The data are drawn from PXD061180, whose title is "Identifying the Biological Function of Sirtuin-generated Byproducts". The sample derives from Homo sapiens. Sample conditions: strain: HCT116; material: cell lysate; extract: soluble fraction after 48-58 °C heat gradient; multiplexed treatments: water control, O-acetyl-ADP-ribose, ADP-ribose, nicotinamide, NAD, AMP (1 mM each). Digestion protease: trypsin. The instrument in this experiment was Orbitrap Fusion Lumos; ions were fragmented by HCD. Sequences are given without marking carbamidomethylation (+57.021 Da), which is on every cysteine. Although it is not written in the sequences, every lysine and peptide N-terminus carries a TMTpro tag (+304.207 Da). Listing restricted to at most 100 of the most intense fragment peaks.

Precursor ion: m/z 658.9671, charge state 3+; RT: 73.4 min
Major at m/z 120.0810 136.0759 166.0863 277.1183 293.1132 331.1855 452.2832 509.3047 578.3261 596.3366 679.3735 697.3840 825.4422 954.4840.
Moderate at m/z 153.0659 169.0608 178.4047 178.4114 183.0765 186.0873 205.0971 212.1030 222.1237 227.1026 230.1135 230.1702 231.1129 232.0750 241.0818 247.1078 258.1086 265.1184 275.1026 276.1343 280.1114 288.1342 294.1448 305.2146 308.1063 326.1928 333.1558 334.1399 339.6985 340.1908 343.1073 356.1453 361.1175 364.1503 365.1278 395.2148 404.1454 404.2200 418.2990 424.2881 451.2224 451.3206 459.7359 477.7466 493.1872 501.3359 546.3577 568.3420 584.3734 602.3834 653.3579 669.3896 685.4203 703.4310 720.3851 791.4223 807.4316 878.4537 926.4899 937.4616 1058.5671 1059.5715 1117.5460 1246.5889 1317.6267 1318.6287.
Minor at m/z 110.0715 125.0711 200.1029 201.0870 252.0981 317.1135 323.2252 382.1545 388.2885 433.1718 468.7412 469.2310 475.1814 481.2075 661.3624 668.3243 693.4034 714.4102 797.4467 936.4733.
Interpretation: FGSTQEYEACFGQF, secure, 99%
Theoretical neutral mass: 1973.8790 Da; Error: +0.2 ppm; Bond coverage: 11 of 13; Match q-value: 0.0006; Protein match: Multifunctional protein CAD (CAD, P27708); Protein positions: 2152-2165; Protein's organism: Homo sapiens; Neutral mass: 1973.879 Da
Labelled peaks:
ion	m/z
y1 +F	166.09
y2 +Q	294.14
b1 +F	452.28
b2 +G	509.30
b3 +S	596.34
b4 +T	697.38
b5 +Q	825.44
b6 +E	954.48
b7 +Y	1117.55
b8 +E	1246.59
b9 +A	1317.63
y2-H2O	276.13
y2-NH3	277.12
y3-H2O	333.16
y3-NH3	334.14
y4-NH3	481.21
b3-H2O	578.33
b4-H2O	679.37
b5-H2O	807.43
b6-H2O	936.47
b6-NH3	937.46
a1	424.29
a3	568.34
a4	669.39
a5	797.45
a6	926.49
int EA-H2O	183.08
int GQ	186.09
int EA	201.09
int FG	205.10
int TQ-H2O	212.10
int TQ	230.11
int AC	232.08
int QE	258.11
int EY-CO	265.12
int EY-H2O	275.10
int CF-CO	280.11
int EY	293.11
int CF	308.11
int EAC-H2O	343.11
int EAC	361.12
int YEA	364.15
int CFG	365.13
int CFGQ	493.19
imm(F)	120.08
imm(Y)	136.08
whole tag	305.21
b9 iso1	1318.63